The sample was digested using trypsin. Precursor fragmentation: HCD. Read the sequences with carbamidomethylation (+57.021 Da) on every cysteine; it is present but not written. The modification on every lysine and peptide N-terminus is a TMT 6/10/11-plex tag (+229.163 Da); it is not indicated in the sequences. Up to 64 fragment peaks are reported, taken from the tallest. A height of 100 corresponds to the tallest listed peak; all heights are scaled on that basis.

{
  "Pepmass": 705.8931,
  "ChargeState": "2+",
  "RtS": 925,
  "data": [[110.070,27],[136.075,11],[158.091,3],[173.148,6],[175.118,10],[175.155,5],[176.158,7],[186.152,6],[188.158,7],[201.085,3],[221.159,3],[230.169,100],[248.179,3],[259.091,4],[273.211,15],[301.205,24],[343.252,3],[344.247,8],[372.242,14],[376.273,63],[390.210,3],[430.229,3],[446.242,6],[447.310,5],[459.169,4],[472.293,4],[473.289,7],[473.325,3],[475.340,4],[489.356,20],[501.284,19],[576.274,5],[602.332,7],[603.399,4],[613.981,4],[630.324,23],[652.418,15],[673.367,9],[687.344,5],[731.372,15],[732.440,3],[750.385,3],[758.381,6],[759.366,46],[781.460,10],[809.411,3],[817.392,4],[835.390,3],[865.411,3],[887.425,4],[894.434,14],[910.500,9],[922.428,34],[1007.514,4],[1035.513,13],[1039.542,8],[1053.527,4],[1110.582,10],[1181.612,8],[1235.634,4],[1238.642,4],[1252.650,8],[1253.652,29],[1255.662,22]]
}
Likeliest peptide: AAQ[+0.9840]EEYIK [99%]
Chemical formula: C58[13C]8H105N11[15N]2O20; Theoretical neutral mass: 1409.7808 Da; Share of listed intensity explained: 67%; Backbone bonds with an ion: 7 of 7; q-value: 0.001; Observed mass: 1409.772 Da; Order taken from the database: none
Interpreted peaks: {"imm. Y": 136.075, "int(AQ[+0.9840])": 201.085, "cleaved tag": 230.169, "int(Q[+0.9840]E)": 259.091, "a1+": 273.211, "b1+": 301.205, "a2+": 344.247, "b2+": 372.242, "y1+": 376.273, "int(AQ[+0.9840]EE)": 459.169, "a3+": 473.289, "y2+": 489.356, "b3+": 501.284, "a4+": 602.332, "b4+": 630.324, "y3+": 652.418, "a5+": 731.372, "b5+": 759.366, "y4+": 781.460, "a6+": 894.434, "y5+": 910.500, "b6+": 922.428, "a7+": 1007.514, "b7+": 1035.513, "y6+": 1039.542, "y7+": 1110.582}